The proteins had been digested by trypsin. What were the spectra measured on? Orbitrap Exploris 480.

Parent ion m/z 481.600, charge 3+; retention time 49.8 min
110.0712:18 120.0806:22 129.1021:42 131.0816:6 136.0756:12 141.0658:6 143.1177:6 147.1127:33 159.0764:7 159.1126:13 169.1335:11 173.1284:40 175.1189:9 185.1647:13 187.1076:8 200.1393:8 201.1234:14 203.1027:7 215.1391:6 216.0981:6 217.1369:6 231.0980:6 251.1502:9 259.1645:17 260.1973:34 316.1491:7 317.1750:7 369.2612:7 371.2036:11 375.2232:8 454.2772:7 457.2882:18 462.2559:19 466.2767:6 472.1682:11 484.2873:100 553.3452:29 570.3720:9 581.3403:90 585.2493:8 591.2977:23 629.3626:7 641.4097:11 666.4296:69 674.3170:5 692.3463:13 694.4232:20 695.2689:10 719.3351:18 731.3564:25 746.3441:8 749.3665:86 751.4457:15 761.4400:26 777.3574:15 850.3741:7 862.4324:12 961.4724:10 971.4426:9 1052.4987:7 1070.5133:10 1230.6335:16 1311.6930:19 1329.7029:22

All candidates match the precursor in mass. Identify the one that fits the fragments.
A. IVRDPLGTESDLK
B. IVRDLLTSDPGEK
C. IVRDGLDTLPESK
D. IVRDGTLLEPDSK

Candidate A. Matched b and y ions stand at 14 for A, 5 for B, 5 for C and 5 for D.

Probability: 0.99
Interpreted peaks: 129.1021: y1-18 | 131.0816: int(GT-28) | 141.0658: int(GT-18) | 147.1127: y1 | 159.0764: int(GT) | 185.1647: a2 | 203.1027: int(TE-28) | 231.0980: int(TE) | 260.1973: y2 | 316.1491: int(SDL) | 369.2612: b3 | 371.2036: int(VRD) | 375.2232: y3 | 462.2559: y4 | 466.2767: b4-18 | 484.2873: b4 | 553.3452: a5 | 581.3403: b5 | 591.2977: y5 | 666.4296: a6 | 692.3463: y6 | 694.4232: b6 | 731.3564: y7-18 | 749.3665: y7 | 751.4457: b7 | 1230.6335: y11 | 1311.6930: y12-18 | 1329.7029: y12